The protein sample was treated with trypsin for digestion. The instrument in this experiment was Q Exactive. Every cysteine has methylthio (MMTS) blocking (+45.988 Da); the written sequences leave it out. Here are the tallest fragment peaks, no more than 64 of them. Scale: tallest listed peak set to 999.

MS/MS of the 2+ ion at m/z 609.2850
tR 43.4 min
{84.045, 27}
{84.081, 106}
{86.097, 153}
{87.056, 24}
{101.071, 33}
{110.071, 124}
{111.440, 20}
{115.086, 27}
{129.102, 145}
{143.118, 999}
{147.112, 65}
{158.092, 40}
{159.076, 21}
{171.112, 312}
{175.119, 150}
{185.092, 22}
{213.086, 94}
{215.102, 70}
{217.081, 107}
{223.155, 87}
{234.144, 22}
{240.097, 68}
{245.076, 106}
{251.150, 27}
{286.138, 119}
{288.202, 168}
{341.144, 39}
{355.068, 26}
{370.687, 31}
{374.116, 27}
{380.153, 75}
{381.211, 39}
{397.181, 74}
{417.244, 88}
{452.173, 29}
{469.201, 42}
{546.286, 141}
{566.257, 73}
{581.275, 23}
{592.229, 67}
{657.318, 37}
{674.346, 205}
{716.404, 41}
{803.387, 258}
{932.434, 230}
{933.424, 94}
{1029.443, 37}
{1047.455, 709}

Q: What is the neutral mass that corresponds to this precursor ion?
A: The neutral mass is 1216.555 Da, from (m/z − 1.00728) × 2.

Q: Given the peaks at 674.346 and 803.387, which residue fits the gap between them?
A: Gap of 129.041 observed, consistent with residue mass 129.043 for glutamate (E).

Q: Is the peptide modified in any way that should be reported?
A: No, there is none to report.

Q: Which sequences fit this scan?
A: AVDEEQEELR (99%)

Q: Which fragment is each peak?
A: 84.045 immonium E-H2O | 86.097 immonium L/I | 101.071 immonium Q | 143.118 a2 | 158.092 y1-NH3 | 171.112 b2 | 175.119 y1 | 215.102 internal VD | 217.081 internal DE-CO | 245.076 internal DE | 286.138 b3 | 288.202 y2 | 374.116 internal DEE | 417.244 y3 | 546.286 y4 | 657.318 y5-NH3 | 674.346 y5 | 803.387 y6 | 932.434 y7 | 1029.443 y8-H2O | 1047.455 y8

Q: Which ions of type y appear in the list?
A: y1, y2, y3, y4, y5, y6, y7 and y8.

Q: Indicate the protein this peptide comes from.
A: U3 small nucleolar RNA-associated protein 20 (UTP20, P35194), residues 2398 to 2407.

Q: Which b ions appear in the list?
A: b2 and b3.

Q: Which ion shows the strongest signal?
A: m/z 143.118 represents a2, namely the first 2 residues (AV), charge 1+, minus CO.